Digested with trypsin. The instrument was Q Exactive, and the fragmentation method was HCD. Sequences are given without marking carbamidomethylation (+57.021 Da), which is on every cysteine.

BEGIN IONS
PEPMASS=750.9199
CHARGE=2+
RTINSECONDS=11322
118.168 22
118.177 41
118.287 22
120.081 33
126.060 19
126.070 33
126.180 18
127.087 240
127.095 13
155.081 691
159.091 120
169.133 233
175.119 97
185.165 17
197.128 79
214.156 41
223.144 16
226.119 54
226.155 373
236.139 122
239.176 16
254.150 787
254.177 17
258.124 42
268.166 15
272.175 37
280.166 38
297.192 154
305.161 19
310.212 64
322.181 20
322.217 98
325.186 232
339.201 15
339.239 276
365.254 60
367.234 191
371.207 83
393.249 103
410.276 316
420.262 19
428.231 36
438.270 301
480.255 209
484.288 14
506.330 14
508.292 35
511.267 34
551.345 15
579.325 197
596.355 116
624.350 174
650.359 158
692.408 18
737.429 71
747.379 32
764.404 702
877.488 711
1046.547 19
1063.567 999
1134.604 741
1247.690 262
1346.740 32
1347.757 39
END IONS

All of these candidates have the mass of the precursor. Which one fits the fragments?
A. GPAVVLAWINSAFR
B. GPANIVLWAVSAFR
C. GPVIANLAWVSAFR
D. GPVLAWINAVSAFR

Choice D (GPVLAWINAVSAFR).

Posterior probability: 0.99
Ion assignments: 175.12 (y1); 480.26 (y4); 579.33 (y5); 650.36 (y6); 764.40 (y7); 877.49 (y8); 1063.57 (y9); 1134.60 (y10); 1247.69 (y11); 155.08 (b2); 254.15 (b3); 367.23 (b4); 438.27 (b5); 624.35 (b6); 737.43 (b7); 305.16 (y2-NH3); 747.38 (y7-NH3); 1046.55 (y9-NH3); 236.14 (b3-H2O); 420.26 (b5-H2O); 127.09 (a2); 226.16 (a3); 339.24 (a4); 410.28 (a5); 596.36 (a6); 169.13 (internal PV-CO); 197.13 (internal PV); 258.12 (internal AW); 310.21 (internal PVL); 371.21 (internal LAW); 484.29 (internal LAWI); 120.08 (immonium F); 159.09 (immonium W)